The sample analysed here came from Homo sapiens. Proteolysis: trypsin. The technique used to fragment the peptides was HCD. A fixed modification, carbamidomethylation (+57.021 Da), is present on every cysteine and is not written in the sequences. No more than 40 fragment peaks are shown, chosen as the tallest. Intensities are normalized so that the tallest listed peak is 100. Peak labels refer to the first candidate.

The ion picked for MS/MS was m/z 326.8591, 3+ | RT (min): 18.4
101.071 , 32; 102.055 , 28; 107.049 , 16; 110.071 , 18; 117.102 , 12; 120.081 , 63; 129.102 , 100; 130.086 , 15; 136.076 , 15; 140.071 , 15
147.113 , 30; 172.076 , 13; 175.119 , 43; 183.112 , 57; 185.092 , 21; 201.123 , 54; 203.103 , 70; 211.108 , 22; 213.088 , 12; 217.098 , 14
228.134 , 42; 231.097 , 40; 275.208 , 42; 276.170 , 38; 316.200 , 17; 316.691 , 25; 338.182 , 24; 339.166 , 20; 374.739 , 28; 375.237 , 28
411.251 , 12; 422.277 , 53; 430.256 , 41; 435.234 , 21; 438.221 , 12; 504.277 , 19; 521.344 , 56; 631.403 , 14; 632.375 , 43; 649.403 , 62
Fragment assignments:
147.113	y1
275.208	y2
422.277	y3
521.344	y4
649.403	y5
374.739	y6^2+
231.097	b2
129.102	y1-H2O
130.086	y1-NH3
632.375	y5-NH3
316.691	y5-NH3^2+
430.256	y7-H2O^2+
213.088	b2-H2O
203.103	a2
228.134	VQ internal
276.170	FK internal
375.237	VFK internal
101.071	imm(Q)
102.055	imm(E)
120.081	imm(F)
Peptide call: TEVQVFKK
Reliability: 99%
Modified residues: none | Formula: C45H75N11O13 | Calculated mass: 977.5546 Da | Mass error: +0.9 ppm | Explained intensity: 66% | Taxon: Homo sapiens | Precursor neutral mass: 977.555 Da | Residues whose order the peaks leave open: T1-E2